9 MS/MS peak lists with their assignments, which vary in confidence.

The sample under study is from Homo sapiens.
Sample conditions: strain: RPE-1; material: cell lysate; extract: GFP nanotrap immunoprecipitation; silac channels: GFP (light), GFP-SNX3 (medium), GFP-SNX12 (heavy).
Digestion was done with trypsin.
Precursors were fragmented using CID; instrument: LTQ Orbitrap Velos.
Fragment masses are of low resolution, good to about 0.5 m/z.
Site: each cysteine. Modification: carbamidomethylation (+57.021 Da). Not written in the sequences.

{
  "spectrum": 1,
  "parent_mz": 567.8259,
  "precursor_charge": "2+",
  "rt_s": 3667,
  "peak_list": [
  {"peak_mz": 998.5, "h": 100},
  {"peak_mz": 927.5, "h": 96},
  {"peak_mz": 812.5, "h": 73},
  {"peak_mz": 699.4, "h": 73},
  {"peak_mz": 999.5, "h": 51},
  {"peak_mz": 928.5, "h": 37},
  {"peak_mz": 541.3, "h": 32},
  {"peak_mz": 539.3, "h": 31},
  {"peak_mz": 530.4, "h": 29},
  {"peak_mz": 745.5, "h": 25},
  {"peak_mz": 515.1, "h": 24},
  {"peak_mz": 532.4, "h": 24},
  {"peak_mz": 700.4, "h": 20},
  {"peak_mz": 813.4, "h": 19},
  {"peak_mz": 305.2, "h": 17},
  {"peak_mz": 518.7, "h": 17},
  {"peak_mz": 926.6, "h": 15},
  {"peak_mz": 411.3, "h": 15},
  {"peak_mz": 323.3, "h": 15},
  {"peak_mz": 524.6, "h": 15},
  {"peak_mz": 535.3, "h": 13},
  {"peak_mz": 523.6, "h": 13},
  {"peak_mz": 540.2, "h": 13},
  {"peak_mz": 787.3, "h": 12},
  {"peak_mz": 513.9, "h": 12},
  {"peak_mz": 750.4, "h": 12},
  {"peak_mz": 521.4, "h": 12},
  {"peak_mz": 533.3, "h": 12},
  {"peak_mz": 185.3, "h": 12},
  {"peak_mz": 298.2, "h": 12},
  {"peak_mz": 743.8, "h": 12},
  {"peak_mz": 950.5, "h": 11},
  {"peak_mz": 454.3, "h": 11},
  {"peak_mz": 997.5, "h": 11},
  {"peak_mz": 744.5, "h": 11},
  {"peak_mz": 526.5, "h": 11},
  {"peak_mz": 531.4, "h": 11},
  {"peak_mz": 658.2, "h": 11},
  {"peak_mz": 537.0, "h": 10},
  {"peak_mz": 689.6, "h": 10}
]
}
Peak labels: y1+ +R(+10.01) 185.3 | y2+ +I 298.2 | y3+ +L 411.3 | y4+ +Q 539.3 | y5+ +C 699.4 | y6+ +L 812.5 | y7+ +D 927.5 | y8+ +A 998.5 | b3+ +K(+8.01)AD 323.3 | b8+ 950.5 | y4-H2O+ 521.4 | b3-H2O+ 305.2 | y4+ M+1 540.2 | y5+ M+1 700.4 | y6+ M+1 813.4 | y7+ M+1 928.5 | y8+ M+1 999.5
Candidates:
1. K(+8.01)ADLCQLIR(+10.01) (99%)
PTMs: a heavy SILAC label on K1 and a heavy SILAC label on R9 | Formula: C35[13C]12H85N9[15N]6O14S | Error: +2.3 ppm | Cleavages seen: 8 of 8 | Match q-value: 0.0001

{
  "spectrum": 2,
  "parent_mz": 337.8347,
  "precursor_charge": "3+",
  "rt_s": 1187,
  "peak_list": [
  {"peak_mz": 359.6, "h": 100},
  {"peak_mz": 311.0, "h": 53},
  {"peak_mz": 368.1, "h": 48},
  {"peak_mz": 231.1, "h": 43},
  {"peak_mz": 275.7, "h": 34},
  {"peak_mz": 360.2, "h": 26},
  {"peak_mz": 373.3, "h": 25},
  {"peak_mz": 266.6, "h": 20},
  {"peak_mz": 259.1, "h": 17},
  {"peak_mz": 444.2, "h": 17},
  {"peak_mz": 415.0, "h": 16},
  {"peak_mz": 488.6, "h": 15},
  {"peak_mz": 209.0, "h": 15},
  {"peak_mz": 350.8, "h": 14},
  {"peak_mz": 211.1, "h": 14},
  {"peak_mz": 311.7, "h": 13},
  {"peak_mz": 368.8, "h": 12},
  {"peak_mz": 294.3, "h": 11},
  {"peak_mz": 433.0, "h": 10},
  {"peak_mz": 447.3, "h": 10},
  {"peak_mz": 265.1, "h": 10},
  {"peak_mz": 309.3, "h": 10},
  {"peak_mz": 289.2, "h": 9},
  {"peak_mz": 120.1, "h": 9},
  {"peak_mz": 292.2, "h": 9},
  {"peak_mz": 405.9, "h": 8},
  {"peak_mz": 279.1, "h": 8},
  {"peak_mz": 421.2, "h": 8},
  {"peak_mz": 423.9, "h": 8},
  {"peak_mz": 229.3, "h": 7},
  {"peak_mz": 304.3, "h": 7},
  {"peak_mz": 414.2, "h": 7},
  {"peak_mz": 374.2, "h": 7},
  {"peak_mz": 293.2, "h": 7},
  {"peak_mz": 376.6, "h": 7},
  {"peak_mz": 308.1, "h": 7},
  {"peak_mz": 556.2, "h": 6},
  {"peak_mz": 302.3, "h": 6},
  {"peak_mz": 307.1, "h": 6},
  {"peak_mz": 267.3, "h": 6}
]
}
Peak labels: y3+ +VHR(+10.01) 421.2 | y3++ 211.1 | y4++ +E 275.7 | y5++ +A 311.0 | y6++ +N 368.1 | b7++ 414.2 | y5-H2O++ 302.3 | b2-H2O+ 259.1 | immonium F 120.1
Candidates:
1. EFNAEVHR(+10.01) (99%)
PTMs: a heavy SILAC label on R8 | Formula: C37[13C]6H64N10[15N]4O14 | Error: +1.3 ppm | Cleavages seen: 5 of 7 | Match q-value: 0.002

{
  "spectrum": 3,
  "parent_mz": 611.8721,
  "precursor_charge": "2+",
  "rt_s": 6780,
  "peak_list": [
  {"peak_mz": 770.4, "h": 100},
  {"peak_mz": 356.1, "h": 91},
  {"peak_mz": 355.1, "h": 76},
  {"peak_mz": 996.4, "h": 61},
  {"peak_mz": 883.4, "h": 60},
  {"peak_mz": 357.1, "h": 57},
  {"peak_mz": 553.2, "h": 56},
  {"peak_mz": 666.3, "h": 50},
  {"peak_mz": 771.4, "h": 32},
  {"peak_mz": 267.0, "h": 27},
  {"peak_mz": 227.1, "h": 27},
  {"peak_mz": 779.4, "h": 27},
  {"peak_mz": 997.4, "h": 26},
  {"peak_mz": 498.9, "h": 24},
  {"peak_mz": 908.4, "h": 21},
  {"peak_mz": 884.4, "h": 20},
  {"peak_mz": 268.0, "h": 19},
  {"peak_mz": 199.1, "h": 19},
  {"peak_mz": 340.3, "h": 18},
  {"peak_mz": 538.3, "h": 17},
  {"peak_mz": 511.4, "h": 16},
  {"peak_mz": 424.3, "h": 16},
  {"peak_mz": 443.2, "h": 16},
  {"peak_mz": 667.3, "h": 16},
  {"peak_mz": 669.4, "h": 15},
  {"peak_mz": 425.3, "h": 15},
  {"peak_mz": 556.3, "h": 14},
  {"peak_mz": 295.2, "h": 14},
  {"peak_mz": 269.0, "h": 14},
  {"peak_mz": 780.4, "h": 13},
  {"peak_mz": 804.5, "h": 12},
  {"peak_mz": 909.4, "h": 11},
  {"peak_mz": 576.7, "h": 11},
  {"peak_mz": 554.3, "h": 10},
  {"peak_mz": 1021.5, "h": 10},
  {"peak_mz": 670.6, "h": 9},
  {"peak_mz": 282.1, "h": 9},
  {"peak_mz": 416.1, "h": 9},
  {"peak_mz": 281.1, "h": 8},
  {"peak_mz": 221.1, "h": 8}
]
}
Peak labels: y7+ 770.4 | y8+ +I 883.4 | y9+ +L 996.4 | y9++ 498.9 | b2+ +LL 227.1 | b3+ +L 340.3 | a2+ 199.1 | y7+ M+1 771.4 | y8+ M+1 884.4 | y9+ M+1 997.4
Candidates:
1. LLLICDVALGK(+8.01) (30%)

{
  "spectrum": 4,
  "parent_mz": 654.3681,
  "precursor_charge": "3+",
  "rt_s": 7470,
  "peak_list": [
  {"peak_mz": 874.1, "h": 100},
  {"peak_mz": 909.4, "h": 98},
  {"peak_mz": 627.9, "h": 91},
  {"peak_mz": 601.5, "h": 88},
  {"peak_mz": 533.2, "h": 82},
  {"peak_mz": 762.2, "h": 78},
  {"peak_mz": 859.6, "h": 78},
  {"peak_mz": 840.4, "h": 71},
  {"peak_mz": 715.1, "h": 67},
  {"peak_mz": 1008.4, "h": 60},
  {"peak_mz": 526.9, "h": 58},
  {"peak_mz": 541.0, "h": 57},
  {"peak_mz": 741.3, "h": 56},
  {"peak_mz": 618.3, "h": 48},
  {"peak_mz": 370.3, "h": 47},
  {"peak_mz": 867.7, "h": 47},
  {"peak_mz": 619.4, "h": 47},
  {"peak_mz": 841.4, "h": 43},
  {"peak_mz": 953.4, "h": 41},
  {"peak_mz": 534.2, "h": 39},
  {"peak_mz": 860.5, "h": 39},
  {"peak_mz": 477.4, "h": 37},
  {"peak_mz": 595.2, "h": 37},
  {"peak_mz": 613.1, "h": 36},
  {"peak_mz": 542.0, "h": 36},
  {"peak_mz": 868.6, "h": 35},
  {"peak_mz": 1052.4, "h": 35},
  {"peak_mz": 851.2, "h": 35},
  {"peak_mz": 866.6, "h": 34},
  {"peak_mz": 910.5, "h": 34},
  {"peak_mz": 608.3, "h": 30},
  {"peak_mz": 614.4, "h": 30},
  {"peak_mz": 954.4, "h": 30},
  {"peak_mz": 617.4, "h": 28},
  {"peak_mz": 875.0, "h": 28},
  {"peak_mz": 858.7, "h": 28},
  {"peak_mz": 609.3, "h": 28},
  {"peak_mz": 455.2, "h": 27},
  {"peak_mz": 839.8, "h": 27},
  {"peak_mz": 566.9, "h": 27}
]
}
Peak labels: y3+ +TNK(+8.01) 370.3 | y4+ +Y 533.2 | y6+ +QT 762.2 | y7+ +F 909.4 | y7++ 455.2 | y8+ +V 1008.4 | y15++ 867.7 | b6+ 613.1 | b7+ +Q 741.3 | b8+ +V 840.4 | b9+ +I 953.4 | b9++ 477.4 | b10+ +V 1052.4 | b10++ 526.9 | b13++ +FQT 715.1 | y4+ M+1 534.2 | b8+ M+1 841.4 | y7+ M+1 910.5 | b9+ M+1 954.4
Candidates:
1. IIDTVAQVIVFQTYTNK(+8.01) (99%)
PTMs: a heavy SILAC label on K17 | Formula: C84[13C]6H145N19[15N]2O27 | Error: +3.3 ppm | Cleavages seen: 9 of 16 | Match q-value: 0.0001

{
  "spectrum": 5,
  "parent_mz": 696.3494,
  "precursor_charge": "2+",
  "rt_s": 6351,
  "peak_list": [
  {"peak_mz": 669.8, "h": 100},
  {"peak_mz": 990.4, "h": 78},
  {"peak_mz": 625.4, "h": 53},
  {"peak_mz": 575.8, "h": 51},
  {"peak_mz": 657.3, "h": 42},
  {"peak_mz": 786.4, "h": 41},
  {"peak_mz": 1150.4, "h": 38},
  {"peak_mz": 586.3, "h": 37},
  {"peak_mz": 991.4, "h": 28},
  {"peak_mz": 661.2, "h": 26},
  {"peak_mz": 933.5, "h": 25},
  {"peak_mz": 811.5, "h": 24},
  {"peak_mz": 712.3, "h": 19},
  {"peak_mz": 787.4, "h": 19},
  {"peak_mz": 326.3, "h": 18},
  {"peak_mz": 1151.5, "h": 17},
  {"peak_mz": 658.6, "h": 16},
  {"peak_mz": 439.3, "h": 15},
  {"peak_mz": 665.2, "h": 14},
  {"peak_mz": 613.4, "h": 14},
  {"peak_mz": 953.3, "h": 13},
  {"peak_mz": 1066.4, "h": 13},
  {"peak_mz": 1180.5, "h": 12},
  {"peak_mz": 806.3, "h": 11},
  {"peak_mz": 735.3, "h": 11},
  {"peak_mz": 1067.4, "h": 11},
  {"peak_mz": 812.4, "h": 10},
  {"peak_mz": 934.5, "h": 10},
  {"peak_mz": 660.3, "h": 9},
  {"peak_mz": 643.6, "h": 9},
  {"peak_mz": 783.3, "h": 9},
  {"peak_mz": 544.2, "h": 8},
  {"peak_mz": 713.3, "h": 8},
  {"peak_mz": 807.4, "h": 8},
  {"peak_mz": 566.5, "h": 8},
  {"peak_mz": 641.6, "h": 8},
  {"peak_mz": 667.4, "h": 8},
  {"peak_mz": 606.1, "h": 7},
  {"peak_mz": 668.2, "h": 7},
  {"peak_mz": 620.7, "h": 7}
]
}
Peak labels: y3+ +NGK(+8.01) 326.3 | y4+ +I 439.3 | y5+ +F 586.3 | y6+ +A 657.3 | y7+ +E 786.4 | y8+ +F 933.5 | y9+ +G 990.4 | y10+ +C 1150.4 | y10++ 575.8 | y11++ +V 625.4 | b6+ 606.1 | b7+ +E 735.3 | b8+ +A 806.3 | b9+ +F 953.3 | b10+ +I 1066.4 | b11+ +N 1180.5 | y7+ M+1 787.4 | y8+ M+1 934.5 | y9+ M+1 991.4 | b10+ M+1 1067.4 | y10+ M+1 1151.5
Candidates:
1. AAVCGFEAFINGK(+8.01) (99%)
PTMs: a heavy SILAC label on K13 | Formula: C56[13C]6H94N14[15N]2O18S | Error: +3.4 ppm | Cleavages seen: 10 of 12 | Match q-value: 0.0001

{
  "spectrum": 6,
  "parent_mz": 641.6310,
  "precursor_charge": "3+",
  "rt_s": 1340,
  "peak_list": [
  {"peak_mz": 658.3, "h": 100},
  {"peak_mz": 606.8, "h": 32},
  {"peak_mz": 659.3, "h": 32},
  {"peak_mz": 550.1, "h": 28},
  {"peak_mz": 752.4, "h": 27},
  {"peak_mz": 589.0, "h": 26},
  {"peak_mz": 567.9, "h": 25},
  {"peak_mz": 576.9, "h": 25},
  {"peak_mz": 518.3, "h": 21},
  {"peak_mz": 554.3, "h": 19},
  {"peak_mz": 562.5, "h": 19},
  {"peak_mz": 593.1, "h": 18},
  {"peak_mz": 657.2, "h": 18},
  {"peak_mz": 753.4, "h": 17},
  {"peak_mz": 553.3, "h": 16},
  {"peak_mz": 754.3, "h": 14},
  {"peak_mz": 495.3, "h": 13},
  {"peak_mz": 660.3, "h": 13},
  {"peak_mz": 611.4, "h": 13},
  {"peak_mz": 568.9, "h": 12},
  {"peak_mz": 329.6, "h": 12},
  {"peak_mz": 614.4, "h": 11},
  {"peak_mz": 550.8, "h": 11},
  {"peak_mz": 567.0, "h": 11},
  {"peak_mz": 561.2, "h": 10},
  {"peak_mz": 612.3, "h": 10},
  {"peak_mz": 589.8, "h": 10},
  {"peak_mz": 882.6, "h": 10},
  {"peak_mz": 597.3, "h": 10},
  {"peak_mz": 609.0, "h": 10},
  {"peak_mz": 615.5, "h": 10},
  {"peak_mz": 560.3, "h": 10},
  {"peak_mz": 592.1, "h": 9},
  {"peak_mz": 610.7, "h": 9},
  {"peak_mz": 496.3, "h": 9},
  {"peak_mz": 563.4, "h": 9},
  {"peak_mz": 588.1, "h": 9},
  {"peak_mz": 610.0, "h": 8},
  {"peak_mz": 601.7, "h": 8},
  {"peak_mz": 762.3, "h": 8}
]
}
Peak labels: y4+ 561.2 | y5+ +P 658.3 | b9++ 495.3 | b10++ +Y 576.9 | y12++ or b13++ 762.3 | y5+ M+1 659.3
Candidates:
1. AAQENK(+8.01)HDSYIPCSER(+10.01) (70%)

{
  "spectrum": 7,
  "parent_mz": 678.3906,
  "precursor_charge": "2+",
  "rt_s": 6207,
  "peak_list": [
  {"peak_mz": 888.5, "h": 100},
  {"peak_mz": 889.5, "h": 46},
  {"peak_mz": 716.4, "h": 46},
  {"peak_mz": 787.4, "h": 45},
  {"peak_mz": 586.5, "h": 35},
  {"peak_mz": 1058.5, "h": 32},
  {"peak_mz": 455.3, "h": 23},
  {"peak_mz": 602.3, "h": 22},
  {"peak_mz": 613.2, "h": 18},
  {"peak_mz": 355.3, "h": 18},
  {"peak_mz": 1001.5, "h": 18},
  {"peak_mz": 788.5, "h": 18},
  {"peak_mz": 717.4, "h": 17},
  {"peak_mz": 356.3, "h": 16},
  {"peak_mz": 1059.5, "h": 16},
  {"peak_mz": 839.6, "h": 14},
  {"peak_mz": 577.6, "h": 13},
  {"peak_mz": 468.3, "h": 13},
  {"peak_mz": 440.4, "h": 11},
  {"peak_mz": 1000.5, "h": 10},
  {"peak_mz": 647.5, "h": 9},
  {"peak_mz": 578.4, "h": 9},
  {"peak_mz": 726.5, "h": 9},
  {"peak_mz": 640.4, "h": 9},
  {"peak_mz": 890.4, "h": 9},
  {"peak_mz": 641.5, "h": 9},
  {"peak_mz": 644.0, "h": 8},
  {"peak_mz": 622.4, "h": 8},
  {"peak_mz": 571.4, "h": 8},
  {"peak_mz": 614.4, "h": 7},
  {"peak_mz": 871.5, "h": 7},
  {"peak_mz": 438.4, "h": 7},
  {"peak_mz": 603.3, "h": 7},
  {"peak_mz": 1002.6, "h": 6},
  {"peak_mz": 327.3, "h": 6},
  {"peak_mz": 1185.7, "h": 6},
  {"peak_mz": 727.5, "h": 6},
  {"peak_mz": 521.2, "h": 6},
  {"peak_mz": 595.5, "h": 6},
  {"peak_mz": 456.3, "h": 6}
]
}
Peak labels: y4+ 455.3 | y5+ +F 602.3 | y6+ +N 716.4 | y7+ +A 787.4 | y8+ +T 888.5 | y9+ +I 1001.5 | y10+ +G 1058.5 | y11++ +I 586.5 | b4+ 355.3 | b5+ +I 468.3 | b7+ +TA 640.4 | b10+ +NFV 1000.5 | y8-NH3+ 871.5 | b7-H2O+ 622.4 | a4+ 327.3 | a5+ 440.4 | a8+ 726.5 | y4+ M+1 456.3 | y5+ M+1 603.3 | y6+ M+1 717.4 | y7+ M+1 788.5 | y8+ M+1 889.5 | y9+ M+1 1002.6 | y10+ M+1 1059.5
Candidates:
1. LAIGITANFVNGR(+10.01) (99%)
PTMs: a heavy SILAC label on R13 | Formula: C54[13C]6H100N14[15N]4O17 | Error: +5.2 ppm | Cleavages seen: 9 of 12 | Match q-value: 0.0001

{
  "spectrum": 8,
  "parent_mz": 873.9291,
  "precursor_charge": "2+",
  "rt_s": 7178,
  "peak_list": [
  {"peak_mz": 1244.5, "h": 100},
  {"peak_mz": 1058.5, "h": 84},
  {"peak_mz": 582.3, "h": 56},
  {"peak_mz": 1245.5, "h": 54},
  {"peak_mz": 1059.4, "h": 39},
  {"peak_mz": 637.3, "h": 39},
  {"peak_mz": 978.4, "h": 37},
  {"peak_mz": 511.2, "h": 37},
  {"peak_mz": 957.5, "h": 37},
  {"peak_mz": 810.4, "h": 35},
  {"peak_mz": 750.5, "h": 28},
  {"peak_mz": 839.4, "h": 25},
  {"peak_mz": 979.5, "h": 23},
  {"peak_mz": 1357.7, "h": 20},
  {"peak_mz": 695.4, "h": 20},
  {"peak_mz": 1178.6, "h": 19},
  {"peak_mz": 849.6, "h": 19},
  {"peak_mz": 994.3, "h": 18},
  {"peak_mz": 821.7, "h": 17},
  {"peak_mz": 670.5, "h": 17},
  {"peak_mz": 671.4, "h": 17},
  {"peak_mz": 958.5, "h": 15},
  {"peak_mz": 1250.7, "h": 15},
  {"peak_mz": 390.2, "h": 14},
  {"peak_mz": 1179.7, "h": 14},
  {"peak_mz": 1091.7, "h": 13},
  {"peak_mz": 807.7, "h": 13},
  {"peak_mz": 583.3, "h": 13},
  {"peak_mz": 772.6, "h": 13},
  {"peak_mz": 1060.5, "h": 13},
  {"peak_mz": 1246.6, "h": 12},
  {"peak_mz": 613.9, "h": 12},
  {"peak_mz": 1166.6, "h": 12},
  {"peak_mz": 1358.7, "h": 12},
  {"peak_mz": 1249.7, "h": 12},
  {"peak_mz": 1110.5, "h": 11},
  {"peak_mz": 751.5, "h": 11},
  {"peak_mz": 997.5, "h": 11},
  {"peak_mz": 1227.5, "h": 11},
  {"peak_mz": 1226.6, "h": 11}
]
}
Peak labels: y4+ 511.2 | y5+ +A 582.3 | y6+ +I 695.4 | y7+ +D 810.4 | y8+ +M(+15.99) 957.5 | y9+ +T 1058.5 | y10+ +W 1244.5 | y11+ +I 1357.7 | b3+ +EFL 390.2 | y10-H2O+ 1226.6 | y10-NH3+ 1227.5 | y10-H2O++ 613.9 | y11-H2O++ 670.5 | y5+ M+1 583.3 | y8+ M+1 958.5 | y9+ M+1 1059.4 | y10+ M+1 1245.5 | y11+ M+1 1358.7
Candidates:
1. EFLIWTM(+15.99)DIASNER(+6.02) (99%)
PTMs: oxidation on M7 and a heavy SILAC label on R14 | Formula: C71[13C]6H117N19O25S | Error: +2.7 ppm | Cleavages seen: 8 of 13 | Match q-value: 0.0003

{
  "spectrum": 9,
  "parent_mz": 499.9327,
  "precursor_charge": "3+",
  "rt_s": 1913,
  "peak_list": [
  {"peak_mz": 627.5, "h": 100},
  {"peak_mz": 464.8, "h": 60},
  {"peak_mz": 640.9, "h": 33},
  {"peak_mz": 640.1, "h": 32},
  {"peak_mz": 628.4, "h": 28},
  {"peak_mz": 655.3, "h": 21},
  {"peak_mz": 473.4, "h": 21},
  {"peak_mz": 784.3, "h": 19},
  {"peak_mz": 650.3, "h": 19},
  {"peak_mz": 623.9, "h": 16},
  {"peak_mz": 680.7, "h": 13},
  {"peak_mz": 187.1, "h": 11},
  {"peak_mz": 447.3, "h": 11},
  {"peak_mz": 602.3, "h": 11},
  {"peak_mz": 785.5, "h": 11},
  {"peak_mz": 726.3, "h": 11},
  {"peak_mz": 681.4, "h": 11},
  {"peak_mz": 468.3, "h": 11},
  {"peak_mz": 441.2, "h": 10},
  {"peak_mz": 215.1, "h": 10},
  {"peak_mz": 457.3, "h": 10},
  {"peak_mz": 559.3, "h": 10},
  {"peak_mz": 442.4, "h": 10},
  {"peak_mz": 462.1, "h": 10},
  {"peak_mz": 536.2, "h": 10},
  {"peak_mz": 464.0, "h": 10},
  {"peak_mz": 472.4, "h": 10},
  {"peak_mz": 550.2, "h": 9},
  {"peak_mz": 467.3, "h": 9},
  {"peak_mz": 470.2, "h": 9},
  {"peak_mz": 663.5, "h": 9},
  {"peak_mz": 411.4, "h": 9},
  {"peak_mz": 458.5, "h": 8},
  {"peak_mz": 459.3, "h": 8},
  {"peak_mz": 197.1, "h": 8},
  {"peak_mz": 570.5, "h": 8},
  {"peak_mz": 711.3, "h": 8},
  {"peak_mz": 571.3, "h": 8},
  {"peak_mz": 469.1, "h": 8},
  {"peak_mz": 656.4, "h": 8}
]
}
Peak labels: y5+ 536.2 | y6+ +N 650.3 | y10++ 550.2 | y11++ +F 623.9 | y12++ +N 680.7 | b5+ 640.1 | b6+ +A 711.3
Candidates:
1. HNFLQAHNGQGLR(+6.02) (99%)
PTMs: a heavy SILAC label on R13 | Formula: C58[13C]6H98N24O18 | Error: +4.7 ppm | Cleavages seen: 7 of 12 | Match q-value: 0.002